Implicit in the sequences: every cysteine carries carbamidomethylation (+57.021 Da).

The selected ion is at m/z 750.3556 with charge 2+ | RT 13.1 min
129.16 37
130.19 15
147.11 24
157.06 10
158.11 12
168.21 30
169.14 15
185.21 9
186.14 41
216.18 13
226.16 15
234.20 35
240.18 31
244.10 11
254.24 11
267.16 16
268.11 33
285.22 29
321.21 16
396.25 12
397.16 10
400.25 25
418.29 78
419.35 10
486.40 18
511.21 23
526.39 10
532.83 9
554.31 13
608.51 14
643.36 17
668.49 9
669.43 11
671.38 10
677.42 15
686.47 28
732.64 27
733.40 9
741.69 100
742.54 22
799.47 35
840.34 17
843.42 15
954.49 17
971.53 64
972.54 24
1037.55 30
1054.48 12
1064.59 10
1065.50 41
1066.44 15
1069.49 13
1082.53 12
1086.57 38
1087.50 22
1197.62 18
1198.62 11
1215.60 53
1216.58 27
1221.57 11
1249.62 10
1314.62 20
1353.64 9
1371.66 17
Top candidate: QGVEDGDRPQPSSK (confidence 99%)
PTMs: none | Formula: C60H98N20O25 | Explained intensity: 77% | Backbone bonds with an ion: 12 of 13 | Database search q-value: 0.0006 | From protein: Corrinoid adenosyltransferase MMAB (MMAB, Q96EY8) | Protein positions: 38-51 | Organism: Homo sapiens | Specificity: one end was not made by the enzyme | Order not fixed by the main ion series: G6-D7
Matched peaks: 129.16 [y1-H2O] | 147.11 [y1] | 158.11 [a2] | 168.21 [b2-H2O] | 186.14 [b2] | 216.18 [y2-H2O] | 234.20 [y2] | 267.16 [b3-H2O] | 268.11 [b3-NH3] | 285.22 [b3] | 321.21 [y3] | 396.25 [b4-H2O] | 400.25 [y4-H2O or y7(2+)] | 418.29 [y4] | 419.35 [y4 isotope] | 486.40 [y9(2+)] | 511.21 [b5-H2O] | 608.51 [y11(2+)] | 643.36 [y6] | 677.42 [b13(2+) or y13-H2O(2+)] | 686.47 [y13(2+)] | 741.69 [prec-H2O(2+)] | 799.47 [y7] | 840.34 [b8-NH3] | 954.49 [b9] | 971.53 [y9] | 972.54 [y9 isotope] | 1064.59 [b10-H2O] | 1065.50 [b10-NH3] | 1066.44 [b10-NH3 isotope] | 1069.49 [y10-NH3] | 1082.53 [b10] | 1086.57 [y10] | 1087.50 [y10 isotope] | 1197.62 [y11-H2O] | 1215.60 [y11] | 1216.58 [y11 isotope] | 1249.62 [b12-NH3] | 1314.62 [y12] | 1353.64 [b13] | 1371.66 [y13]

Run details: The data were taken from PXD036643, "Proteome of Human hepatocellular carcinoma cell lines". Species: Homo sapiens. Experimental condition: run type: fraction series; strain: HCCLM3; material: cultured cells; health: hepatocellular carcinoma; medium: DMEM with 10% fetal bovine serum; extract: whole-cell lysate tryptic peptides, high-pH reversed-phase fractionated; fraction: 1. Proteolytic enzyme: trypsin. The measurements used Q Exactive HF as the mass spectrometer and HCD for fragmentation. Expect fragment mass errors of up to 0.5 m/z.